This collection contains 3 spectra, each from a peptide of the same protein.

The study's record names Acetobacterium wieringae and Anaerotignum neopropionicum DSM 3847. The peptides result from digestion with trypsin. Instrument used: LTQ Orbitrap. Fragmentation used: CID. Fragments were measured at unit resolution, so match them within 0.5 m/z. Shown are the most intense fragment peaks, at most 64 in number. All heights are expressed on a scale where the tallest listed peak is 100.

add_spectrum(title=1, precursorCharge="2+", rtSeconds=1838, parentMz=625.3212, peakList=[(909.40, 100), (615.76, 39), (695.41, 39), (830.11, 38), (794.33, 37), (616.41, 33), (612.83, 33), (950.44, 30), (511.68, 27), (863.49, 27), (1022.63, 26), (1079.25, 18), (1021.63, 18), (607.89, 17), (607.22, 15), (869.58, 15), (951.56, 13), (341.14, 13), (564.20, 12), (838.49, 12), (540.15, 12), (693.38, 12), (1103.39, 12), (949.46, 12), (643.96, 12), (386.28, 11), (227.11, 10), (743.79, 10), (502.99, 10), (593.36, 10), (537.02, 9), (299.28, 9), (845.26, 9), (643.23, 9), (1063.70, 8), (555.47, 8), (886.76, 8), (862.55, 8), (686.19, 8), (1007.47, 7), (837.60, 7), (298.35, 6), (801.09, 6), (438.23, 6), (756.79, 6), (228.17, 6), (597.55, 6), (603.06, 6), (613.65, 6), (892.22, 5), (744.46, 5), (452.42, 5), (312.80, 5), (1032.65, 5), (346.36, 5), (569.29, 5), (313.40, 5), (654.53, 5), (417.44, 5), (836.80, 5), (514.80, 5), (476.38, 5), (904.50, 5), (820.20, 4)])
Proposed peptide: GLGIDVMM[+15.9949]AGAAK (secure)
Fragment matches:
- b4, 341.14
- y4, 346.36
- b5-H2O, 438.23
- y10++, 511.68
- y11++, 540.15
- b6, 555.47
- y6, 564.20
- prec-H2O++, 616.41
- b7, 686.19
- y7, 695.41
- y8, 794.33
- y9-NH3, 892.22
- b9, 904.50
- y9, 909.40
- y10, 1022.63
- y11, 1079.25
- b12, 1103.39

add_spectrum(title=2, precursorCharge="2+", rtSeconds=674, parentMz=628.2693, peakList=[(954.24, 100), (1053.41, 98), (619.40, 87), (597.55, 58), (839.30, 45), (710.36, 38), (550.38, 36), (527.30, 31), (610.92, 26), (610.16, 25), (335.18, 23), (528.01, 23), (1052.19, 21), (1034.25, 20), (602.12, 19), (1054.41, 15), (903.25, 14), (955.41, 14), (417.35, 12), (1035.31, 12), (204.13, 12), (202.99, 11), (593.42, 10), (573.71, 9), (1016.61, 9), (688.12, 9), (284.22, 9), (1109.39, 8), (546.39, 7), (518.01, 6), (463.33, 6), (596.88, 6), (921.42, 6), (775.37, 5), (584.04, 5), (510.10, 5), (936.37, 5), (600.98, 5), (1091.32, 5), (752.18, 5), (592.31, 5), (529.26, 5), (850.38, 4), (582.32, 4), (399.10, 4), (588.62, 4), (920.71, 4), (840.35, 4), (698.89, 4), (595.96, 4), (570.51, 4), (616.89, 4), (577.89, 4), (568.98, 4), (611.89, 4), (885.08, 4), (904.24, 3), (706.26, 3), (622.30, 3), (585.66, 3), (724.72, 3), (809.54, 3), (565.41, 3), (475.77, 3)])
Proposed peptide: TTVDEC[+57.0215]SQMGK (secure)
Fragment matches:
- b2, 202.99
- y2, 204.13
- b3-H2O, 284.22
- y3, 335.18
- b4-H2O, 399.10
- b4, 417.35
- y4, 463.33
- y9++, 527.30
- b5, 546.39
- y5, 550.38
- y10++, 577.89
- prec-H2O++, 619.40
- b6-H2O, 688.12
- b6, 706.26
- y6, 710.36
- b7-H2O, 775.37
- y7, 839.30
- y7 iso1, 840.35
- b8-H2O, 903.25
- b8, 921.42
- y8-H2O, 936.37
- y8, 954.24
- y8 iso1, 955.41
- b9-H2O, 1034.25
- b9-H2O iso1, 1035.31
- b9, 1052.19
- y9, 1053.41
- y9 iso1, 1054.41
- b10-H2O, 1091.32
- b10, 1109.39

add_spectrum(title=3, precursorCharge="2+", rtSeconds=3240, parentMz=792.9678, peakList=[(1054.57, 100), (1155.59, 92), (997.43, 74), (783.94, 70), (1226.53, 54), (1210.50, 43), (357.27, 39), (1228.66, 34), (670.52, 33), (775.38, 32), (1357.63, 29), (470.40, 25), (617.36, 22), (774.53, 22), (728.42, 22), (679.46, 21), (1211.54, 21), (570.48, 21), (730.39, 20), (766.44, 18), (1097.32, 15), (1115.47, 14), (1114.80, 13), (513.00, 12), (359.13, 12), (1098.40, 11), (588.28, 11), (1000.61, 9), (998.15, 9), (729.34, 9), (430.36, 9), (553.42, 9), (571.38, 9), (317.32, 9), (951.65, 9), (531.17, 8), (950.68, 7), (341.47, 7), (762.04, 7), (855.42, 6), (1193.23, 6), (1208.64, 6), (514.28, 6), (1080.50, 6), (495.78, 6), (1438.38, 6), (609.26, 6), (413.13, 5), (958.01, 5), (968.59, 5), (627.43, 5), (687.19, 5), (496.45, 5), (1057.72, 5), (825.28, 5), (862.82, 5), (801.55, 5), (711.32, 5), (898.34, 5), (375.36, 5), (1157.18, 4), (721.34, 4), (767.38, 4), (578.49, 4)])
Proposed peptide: LNMATGPVALFLPLK (secure)
Fragment matches:
- y3, 357.27
- b3, 359.13
- b4-NH3, 413.13
- b4, 430.36
- y4, 470.40
- b5-H2O, 513.00
- b5-NH3, 514.28
- b5, 531.17
- y11++, 578.49
- b6, 588.28
- y5, 617.36
- y13-H2O++, 670.52
- y13++, 679.46
- y6, 730.39
- b8-H2O, 766.44
- prec-H2O++, 783.94
- y7, 801.55
- b9, 855.42
- b10, 968.59
- y9, 997.43
- y10, 1054.57
- b11-H2O, 1097.32
- b11-H2O iso1, 1098.40
- b11, 1115.47
- y11, 1155.59
- y12-H2O, 1208.64
- b12-H2O, 1210.50
- y12, 1226.53
- b12, 1228.66
- y13, 1357.63

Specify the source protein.
Tm-1-like ATP-binding domain-containing protein (ACWI_08340, A0A1F2PK02, Acetobacterium wieringae).

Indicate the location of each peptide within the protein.
GLGIDVMMAGAAK (71-83), TTVDECSQMGK (311-321), LNMATGPVALFLPLK (327-341).

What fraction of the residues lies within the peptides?
They cover 39 of 405 residues (10%).